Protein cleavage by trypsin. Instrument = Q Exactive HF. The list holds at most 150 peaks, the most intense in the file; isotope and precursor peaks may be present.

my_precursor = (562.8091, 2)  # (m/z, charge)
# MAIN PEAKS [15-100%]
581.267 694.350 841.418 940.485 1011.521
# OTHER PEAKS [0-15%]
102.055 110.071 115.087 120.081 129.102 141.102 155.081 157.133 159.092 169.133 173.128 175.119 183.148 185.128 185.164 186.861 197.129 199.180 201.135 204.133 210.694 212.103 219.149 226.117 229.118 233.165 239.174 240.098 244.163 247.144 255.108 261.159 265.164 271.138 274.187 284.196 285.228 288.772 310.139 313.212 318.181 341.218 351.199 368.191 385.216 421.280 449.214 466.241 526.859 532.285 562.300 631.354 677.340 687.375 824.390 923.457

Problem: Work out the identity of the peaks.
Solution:
ion	m/z
y2 +YQ	310.139
y3 +R	466.241
y4 +D	581.267
y5 +I	694.350
y6 +F	841.418
y7 +V	940.485
y8 +A	1011.521
b2 +LA	185.128
b3 +V	284.196
y3-NH3	449.214
y6-NH3	824.390
y7-NH3	923.457
a2	157.133
internal VF-CO	219.149
internal ID	229.118
internal FI-CO	233.165
internal VF	247.144
internal FI	261.159
internal AVF	318.181
internal IDR	385.216
internal FIDR	532.285
imm F	120.081

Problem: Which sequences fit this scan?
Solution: LAVFIDRYQ 0.99

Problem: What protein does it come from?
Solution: Gbp1p (GBP1, Q39568), residues 213 to 221.

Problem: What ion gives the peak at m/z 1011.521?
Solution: Ion: y8. m/z: 1011.521. Corresponds to the last 8 residues (AVFIDRYQ), charge 1+.